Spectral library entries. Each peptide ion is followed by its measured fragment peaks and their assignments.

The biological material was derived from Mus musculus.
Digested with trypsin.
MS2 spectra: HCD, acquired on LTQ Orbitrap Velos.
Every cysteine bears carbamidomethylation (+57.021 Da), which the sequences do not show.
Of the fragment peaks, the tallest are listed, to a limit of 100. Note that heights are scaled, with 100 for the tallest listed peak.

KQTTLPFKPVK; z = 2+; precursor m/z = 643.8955
110.758 8.5
120.081 11.7 [imm F]
129.103 100.0 [y1-H2O]
130.086 8.9 [y1-NH3]
134.994 56.6
136.076 13.9
143.118 13.4
147.113 14.1 [y1]
160.043 16.6
169.134 14.2
175.119 14.9
210.026 11.2
215.140 10.0 [internal TL]
222.124 10.1
239.149 14.0 [b2-H2O]
240.134 13.4 [b2-NH3]
257.160 11.7 [b2]
343.235 58.3 [y3]
360.192 17.1
373.223 44.8 [internal PFK]
715.448 51.4 [y6]
929.574 13.2 [y8]
1030.627 41.2 [y9]
1142.639 10.5
Confidence: 99%

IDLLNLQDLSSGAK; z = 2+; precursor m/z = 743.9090
101.071 3.9 [imm Q]
102.056 5.8
110.072 5.4
120.081 22.1
129.103 12.9 [y1-H2O]
130.087 3.8 [y1-NH3]
133.086 15.3
134.993 4.7
136.076 4.3
147.113 13.1 [y1]
149.045 4.8
166.967 5.4
167.057 4.7
175.119 24.2
183.113 21.0
199.180 31.7 [internal LL-CO]
200.140 22.8 [y2-H2O]
201.124 54.9 [a2]
211.107 4.8 [b2-H2O]
213.070 13.9
218.151 4.6 [y2]
227.175 15.5 [internal LL]
228.134 30.6 [internal LN]
229.118 97.5 [b2]
241.064 21.1
242.150 4.3 [internal LQ]
244.093 5.8 [internal QD]
274.188 6.0
275.173 13.8 [y3]
296.197 16.8
297.180 6.4
298.139 5.0
299.061 18.9
301.061 12.5
314.206 6.4 [a3]
341.220 23.1 [internal LLN]
342.202 95.6 [b3]
343.163 4.3
357.177 7.2 [internal LQD]
361.027 5.3
362.202 33.5 [y4]
370.108 7.1
409.283 22.0
410.268 4.1
411.250 25.8
427.293 5.9 [a4]
439.129 16.1
439.219 13.0
449.234 42.9 [y5]
454.194 4.9
455.289 7.3 [b4]
456.158 6.3
456.244 16.6 [internal DLLN]
484.149 15.7
524.306 23.2
526.274 14.2
541.337 5.1 [a5]
552.302 17.6 [b5-NH3]
555.186 42.5
562.322 36.4 [y6]
567.278 5.2
569.328 6.9 [b5]
639.355 7.2
657.238 6.2
667.384 4.8
677.347 47.9 [y7]
786.422 27.9
787.414 13.6
788.380 39.9 [y8-NH3]
805.403 68.8 [y8]
810.958 12.8
867.993 6.1
918.482 55.3 [y9]
919.506 23.6
920.497 5.7
933.496 25.4
975.535 15.0
1004.531 14.8
1015.509 19.6 [y10-NH3]
1032.531 100.0 [y10]
1145.616 24.2 [y11]
1258.703 5.2 [y12]
Confidence: 99%

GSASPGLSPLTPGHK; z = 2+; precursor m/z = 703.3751
101.072 8.5
110.071 39.1 [imm H]
129.102 16.1 [y1-H2O]
130.087 26.7 [y1-NH3]
134.994 68.3
135.122 8.3
150.988 11.3
153.003 11.5
155.081 32.8 [internal PG]
157.133 14.9
166.965 26.4
173.128 33.2
175.119 27.3
185.128 11.8
187.144 41.7
198.087 35.8 [b3-H2O]
204.134 12.1
207.050 16.1
210.026 14.7
216.098 15.7 [b3]
258.107 14.1
268.166 12.3 [internal PGL]
285.120 10.9 [b4-H2O]
303.129 17.0 [b4]
337.187 15.5
343.208 10.7
355.197 27.0 [internal SPGL]
438.246 100.0 [y4]
439.244 10.4
539.293 12.6 [y5]
552.317 54.2 [y11++]
652.309 13.7
749.429 73.6 [y7]
836.454 44.8 [y8]
837.475 13.6
1006.562 15.5 [y10]
1103.614 47.0 [y11]
Confidence: 99%